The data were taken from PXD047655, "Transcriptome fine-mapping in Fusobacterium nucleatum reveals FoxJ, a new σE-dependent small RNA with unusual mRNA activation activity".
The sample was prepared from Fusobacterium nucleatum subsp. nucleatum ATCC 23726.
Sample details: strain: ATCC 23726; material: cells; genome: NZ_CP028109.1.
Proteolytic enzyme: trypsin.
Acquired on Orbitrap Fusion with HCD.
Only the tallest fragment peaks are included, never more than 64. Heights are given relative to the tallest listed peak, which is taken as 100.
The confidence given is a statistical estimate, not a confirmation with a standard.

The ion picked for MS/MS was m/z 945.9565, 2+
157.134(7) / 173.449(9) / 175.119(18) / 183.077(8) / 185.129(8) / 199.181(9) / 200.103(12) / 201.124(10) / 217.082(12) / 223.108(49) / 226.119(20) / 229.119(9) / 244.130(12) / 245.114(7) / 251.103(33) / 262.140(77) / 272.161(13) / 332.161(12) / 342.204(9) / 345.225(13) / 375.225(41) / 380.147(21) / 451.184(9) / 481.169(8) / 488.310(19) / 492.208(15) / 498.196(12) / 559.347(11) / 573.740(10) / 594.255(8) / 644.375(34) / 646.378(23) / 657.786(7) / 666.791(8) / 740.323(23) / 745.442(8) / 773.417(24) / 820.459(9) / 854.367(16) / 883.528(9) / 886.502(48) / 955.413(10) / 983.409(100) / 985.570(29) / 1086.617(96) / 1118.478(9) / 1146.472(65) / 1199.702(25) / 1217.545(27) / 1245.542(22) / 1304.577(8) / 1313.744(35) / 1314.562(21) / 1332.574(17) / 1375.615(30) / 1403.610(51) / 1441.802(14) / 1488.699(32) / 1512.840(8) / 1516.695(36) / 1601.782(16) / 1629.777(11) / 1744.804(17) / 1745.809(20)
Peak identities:
mz,ion
262.140,y2
375.225,y3
488.310,y4
559.347,y5
646.378,y6
745.442,y7
498.196,b4
740.323,b6
854.367,b7
983.409,b8
492.208,b8++
1146.472,b9
573.740,b9++
1245.542,b10
1332.574,b11
666.791,b11++
1403.610,b12
1516.695,b13
1629.777,b14
1744.804,b15
244.130,y2-H2O
245.114,y2-NH3
481.169,b4-NH3
594.255,b5-NH3
1314.562,b11-H2O
657.786,b11-H2O++
955.413,a8
1118.478,a9
1217.545,a10
1304.577,a11
1375.615,a12
1488.699,a13
1601.782,a14
157.134,int AL-CO
185.129,int AL
201.124,int LD-CO
229.119,int LD
272.161,int SAL
342.204,int LLD
1745.809,b15 iso1
Ranked matches:
1) EN(-nh3)DRIENEYVSALLDK	leaning
Observed mass: 1889.898 Da